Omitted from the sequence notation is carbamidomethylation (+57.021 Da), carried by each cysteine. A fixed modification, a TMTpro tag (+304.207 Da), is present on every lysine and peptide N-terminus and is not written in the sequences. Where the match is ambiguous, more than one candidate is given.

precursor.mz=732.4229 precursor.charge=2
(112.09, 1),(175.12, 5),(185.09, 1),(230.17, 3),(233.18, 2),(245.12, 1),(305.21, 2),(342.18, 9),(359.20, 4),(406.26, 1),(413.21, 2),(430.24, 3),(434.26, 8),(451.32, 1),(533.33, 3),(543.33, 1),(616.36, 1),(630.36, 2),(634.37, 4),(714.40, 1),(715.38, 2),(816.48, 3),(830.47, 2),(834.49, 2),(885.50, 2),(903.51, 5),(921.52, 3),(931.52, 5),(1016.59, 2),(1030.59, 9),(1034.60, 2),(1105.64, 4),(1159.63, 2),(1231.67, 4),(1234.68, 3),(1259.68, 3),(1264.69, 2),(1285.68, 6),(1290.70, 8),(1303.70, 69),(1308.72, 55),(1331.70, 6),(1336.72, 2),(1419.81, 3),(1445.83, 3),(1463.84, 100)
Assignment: EVTVTSLAPSR
How sure: 99%
Theoretical neutral mass: 1462.8316 Da; Mass error: -0.2 ppm; Share of listed intensity explained: 51%; Bonds covered: 8 of 10; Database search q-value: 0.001; From protein: Tenascin-X-like (LOC103056052, A0A9F5N2D8); Organism: Python bivittatus
Annotation:
(112.09, 1) R-NH3 immonium,(175.12, 5) y(1),(185.09, 1) ?,(230.17, 3) ?,(233.18, 2) ?,(245.12, 1) y(2)-NH3,(305.21, 2) intact tag,(342.18, 9) y(3)-NH3,(359.20, 4) y(3),(406.26, 1) a(1),(413.21, 2) y(4)-NH3,(430.24, 3) y(4),(434.26, 8) b(1),(451.32, 1) ?,(533.33, 3) b(2),(543.33, 1) y(5),(616.36, 1) b(3)-H2O,(630.36, 2) y(6),(634.37, 4) b(3),(714.40, 1) ?,(715.38, 2) ?,(816.48, 3) b(5)-H2O,(830.47, 2) y(8),(834.49, 2) b(5),(885.50, 2) ?,(903.51, 5) b(6)-H2O,(921.52, 3) b(6),(931.52, 5) y(9),(1016.59, 2) b(7)-H2O,(1030.59, 9) y(10),(1034.60, 2) b(7),(1105.64, 4) b(8),(1159.63, 2) ?,(1231.67, 4) ?,(1234.68, 3) ?,(1259.68, 3) ?,(1264.69, 2) ?,(1285.68, 6) ?,(1290.70, 8) ?,(1303.70, 69) ?,(1308.72, 55) ?,(1331.70, 6) ?,(1336.72, 2) ?,(1419.81, 3) ?,(1445.83, 3) ?,(1463.84, 100) precursor

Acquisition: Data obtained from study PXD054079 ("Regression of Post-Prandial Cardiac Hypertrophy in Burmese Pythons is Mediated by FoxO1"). Sample origin: Python bivittatus. Sample conditions: material: heart ventricle tissue; mixed: pooled feeding timepoints (TMT multiplex). Peptides were generated by digestion with trypsin. Instrument for these spectra: Q Exactive HF-X. Fragment peaks have been charge-reduced to 1+ wherever their charge could be determined.